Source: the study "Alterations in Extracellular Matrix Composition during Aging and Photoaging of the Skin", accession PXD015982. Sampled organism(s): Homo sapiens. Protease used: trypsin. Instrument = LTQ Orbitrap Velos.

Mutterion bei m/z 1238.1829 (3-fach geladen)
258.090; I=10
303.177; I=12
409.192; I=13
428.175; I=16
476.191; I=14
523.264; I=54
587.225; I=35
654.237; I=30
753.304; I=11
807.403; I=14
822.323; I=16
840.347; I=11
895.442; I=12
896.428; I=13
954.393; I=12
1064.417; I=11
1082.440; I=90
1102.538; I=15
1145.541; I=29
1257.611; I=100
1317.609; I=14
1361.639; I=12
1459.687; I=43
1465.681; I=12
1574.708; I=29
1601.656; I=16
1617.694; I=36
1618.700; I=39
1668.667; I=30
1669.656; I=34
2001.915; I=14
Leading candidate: GGQGHGC[+57.0215]VSGGQPSGC[+57.0215]GQPESNPC[+57.0215]SQSYSQR[+0.9840]GYGAR (fairly confident)
Modifications: carbamidomethylation on C7, carbamidomethylation on C16, carbamidomethylation on C24 and citrullination on R31
Chemical formula: C146H222N52O57S3
Monoisotopic mass: 3711.5234 Da
Error: +0.9 ppm
From protein: Filaggrin-2 (FLG2, Q5D862)
Location: 323-358
Taxon: Homo sapiens
Residues whose order the peaks leave open: G1-C7, P13-Q18, P19-N22, P23-Q26, S27-Y28, S29-R31, G32-Y33, G34-R36
Peaks accounted for: 258.090 [internal PC[+57.0215]]; 303.177 [y3]; 476.191 [b6-18]; 523.264 [y5]; 587.225 [internal PSGC[+57.0215]GQ]; 654.237 [b7]; 753.304 [b8]; 822.323 [b9-18]; 840.347 [b9]; 895.442 [y8]; 954.393 [b11]; 1064.417 [b12-18]; 1082.440 [b12]; 1145.541 [y10]; 1601.656 [y30-17^2]; 1617.694 [y14]; 1618.700 [y14+i]; 1668.667 [b18]